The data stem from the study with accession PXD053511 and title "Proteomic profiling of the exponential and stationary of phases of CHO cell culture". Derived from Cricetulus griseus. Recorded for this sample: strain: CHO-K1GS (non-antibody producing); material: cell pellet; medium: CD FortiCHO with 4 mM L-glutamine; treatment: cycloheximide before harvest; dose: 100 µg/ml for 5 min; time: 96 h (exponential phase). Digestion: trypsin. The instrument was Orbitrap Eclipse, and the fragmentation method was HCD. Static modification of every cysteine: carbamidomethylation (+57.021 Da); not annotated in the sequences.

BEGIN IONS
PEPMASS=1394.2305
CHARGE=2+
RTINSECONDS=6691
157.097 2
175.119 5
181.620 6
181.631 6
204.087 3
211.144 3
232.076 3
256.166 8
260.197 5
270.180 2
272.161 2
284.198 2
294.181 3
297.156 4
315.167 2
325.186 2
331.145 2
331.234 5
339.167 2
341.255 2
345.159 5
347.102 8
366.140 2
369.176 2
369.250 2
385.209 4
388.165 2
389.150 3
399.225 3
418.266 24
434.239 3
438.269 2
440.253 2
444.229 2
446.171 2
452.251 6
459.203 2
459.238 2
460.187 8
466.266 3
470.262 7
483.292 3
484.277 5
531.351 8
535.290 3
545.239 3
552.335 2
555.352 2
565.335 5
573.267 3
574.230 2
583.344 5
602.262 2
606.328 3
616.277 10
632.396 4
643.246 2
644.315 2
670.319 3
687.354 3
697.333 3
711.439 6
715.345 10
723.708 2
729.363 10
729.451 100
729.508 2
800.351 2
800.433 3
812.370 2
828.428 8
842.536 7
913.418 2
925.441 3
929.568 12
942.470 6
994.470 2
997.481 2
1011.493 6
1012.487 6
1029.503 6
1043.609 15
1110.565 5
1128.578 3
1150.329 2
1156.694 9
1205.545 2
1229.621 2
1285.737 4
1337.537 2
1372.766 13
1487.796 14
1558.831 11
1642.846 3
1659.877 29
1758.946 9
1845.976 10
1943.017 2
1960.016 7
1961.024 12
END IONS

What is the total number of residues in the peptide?
27 residues.

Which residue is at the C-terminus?
K, that is, lysine.

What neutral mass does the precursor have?
(m/z − 1.00728) × 2 = 2786.446 Da.

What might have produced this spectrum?
1. VGVLDCALNSVTADSEINSLPTISALK 99%

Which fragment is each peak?
157.097 → b(2)
211.144 → int(LP)
232.076 → int(CA)
256.166 → b(3)
260.197 → y(2)
270.180 → int(GVL)
272.161 → int(VTA)
297.156 → int(LNS-H2O)
315.167 → int(LNS)
331.234 → y(3)
341.255 → a(4)
345.159 → int(CAL)
347.102 → int(DCA)
369.250 → b(4)
385.209 → int(GVLD)
389.150 → int(LDC)
399.225 → int(SLPT)
418.266 → y(4)
459.203 → int(CALN)
460.187 → int(LDCA)
466.266 → b(5)-H2O
470.262 → int(PTISA)
484.277 → b(5)
531.351 → y(5)
583.344 → int(PTISAL)
632.396 → y(6)
687.354 → a(7)
697.333 → b(7)-H2O
711.439 → y(7)-H2O
715.345 → b(7)
729.451 → y(7)
800.433 → a(8)
828.428 → b(8)
842.536 → y(8)
925.441 → b(9)-NH3
929.568 → y(9)
942.470 → b(9)
1011.493 → b(10)-H2O
1029.503 → b(10)
1043.609 → y(10)
1110.565 → b(11)-H2O
1128.578 → b(11)
1156.694 → y(11)
1229.621 → b(12)
1285.737 → y(12)
1372.766 → y(13)
1487.796 → y(14)
1558.831 → y(15)
1642.846 → y(16)-NH3
1659.877 → y(16)
1758.946 → y(17)
1845.976 → y(18)
1960.016 → y(19)
1961.024 → y(19)+i

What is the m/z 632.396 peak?
The identity of the m/z 632.396 peak is y(6): the last 6 residues (TISALK), charge 1+.

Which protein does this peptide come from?
Nucleolar protein 10 (Nol10, G3HB02), residues 211 to 237.

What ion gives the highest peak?
The peak at m/z 729.451 is y(7): the last 7 residues (PTISALK), charge 1+.

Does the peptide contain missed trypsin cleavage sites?
Zero missed sites.